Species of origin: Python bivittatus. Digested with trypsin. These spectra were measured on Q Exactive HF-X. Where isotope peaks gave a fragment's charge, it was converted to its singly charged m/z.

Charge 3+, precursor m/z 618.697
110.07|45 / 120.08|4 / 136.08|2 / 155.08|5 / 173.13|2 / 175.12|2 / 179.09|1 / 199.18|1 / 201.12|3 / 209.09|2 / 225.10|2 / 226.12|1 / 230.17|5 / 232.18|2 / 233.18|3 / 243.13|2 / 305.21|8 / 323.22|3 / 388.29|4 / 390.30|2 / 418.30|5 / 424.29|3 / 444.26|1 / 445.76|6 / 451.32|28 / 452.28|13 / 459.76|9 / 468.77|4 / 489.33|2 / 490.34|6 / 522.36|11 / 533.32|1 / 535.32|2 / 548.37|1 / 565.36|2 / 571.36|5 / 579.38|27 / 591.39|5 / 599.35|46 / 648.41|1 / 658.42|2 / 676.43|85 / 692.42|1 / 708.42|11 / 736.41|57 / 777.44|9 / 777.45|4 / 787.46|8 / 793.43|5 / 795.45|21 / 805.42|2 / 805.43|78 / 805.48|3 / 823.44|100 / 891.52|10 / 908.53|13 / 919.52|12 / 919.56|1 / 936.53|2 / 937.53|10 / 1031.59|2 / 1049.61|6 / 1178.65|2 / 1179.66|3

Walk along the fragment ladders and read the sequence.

With a charge of 3+, the precursor at m/z 618.697 amounts to 1853.069 Da as a neutral molecule.

The y ions, taken from the C-terminus, build up from water plus a proton (19.018):
y1 451.32: +432.30 = K(+304.21)
y2 522.36: +71.04 = A
y3 579.38: +57.02 = G
y4 676.43: +97.05 = P
y5 805.48: +129.05 = E
Between the last y ion and the whole peptide (MH+): 1048.60 = a stretch that the mass alone does not identify

The b-ion series, read from the N-terminus, with a start of 1.007 (one proton):
b1 452.28: +451.27 = F with the terminal +304.21
b2 599.35: +147.07 = F
b3 736.41: +137.06 = H
b4 823.44: +87.03 = S
b5 936.53: +113.09 = L/I
b6 1049.61: +113.08 = L/I
b7 1178.65: +129.04 = E

The peptide in the match is [TMTpro]-FFHSILEPGAK[TMTpro], at 1853.070 Da by calculation. The ladders do not distinguish L from I.

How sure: secure
Fragment ions: y1 at 451.32; y2 at 522.36; y3 at 579.38; y4 at 676.43; y5 at 805.48; b1 at 452.28; b2 at 599.35; b3 at 736.41; b4 at 823.44; b5 at 936.53; b5^2 at 468.77; b6 at 1049.61; b7 at 1178.65; y4-18 at 658.42; y5-18 at 787.46; b4-18 at 805.43; b5-18^2 at 459.76; b6-18 at 1031.59; a1 at 424.29; a2 at 571.36; a3 at 708.42; a4 at 795.45; a5 at 908.53; internal PG at 155.08; internal SI-28 at 173.13; internal SI at 201.12; internal HS at 225.10; internal PGA at 226.12; internal LE at 243.13; Imm-H at 110.07; Imm-F at 120.08; intact tag at 305.21; b7 M+1 at 1179.66